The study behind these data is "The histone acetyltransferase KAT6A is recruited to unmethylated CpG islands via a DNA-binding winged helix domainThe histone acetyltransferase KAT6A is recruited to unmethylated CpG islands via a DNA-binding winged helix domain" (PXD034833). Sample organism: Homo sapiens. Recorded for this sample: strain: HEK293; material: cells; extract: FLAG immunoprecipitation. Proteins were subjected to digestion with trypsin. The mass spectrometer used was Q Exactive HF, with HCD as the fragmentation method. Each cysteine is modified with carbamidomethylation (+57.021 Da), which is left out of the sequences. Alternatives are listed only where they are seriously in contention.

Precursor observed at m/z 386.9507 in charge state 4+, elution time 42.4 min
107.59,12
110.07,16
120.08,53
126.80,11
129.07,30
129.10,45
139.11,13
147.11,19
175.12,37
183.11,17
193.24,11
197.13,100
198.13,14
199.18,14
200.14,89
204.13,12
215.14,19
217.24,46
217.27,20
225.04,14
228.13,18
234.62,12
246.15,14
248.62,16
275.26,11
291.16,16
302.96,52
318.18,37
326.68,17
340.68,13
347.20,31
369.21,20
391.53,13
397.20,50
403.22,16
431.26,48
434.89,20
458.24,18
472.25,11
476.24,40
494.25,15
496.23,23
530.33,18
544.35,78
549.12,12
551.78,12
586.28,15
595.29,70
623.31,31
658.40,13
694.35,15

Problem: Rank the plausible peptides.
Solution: EILSDRHAFETAR (0.99)

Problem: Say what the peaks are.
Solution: 595.29 y10++, 120.08 F immonium, 397.20 y10+++, 476.24 y4, 175.12 y1, 347.20 y3, 623.31 y5, 496.23 SDRH internal, 434.89 y11+++, 215.14 a2, 458.24 y4-H2O, 110.07 H immonium, 694.35 y6, 586.28 y10-H2O++, 246.15 y2, 551.78 y9++, 472.25 LSDR internal

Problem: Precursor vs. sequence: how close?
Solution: The theoretical m/z is 386.9509, which gives an error of -0.4 ppm.

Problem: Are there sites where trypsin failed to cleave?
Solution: 1 missed, following R6.

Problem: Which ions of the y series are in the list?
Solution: y1, y2, y3, y4, y5, y6, y9, y10 and y11.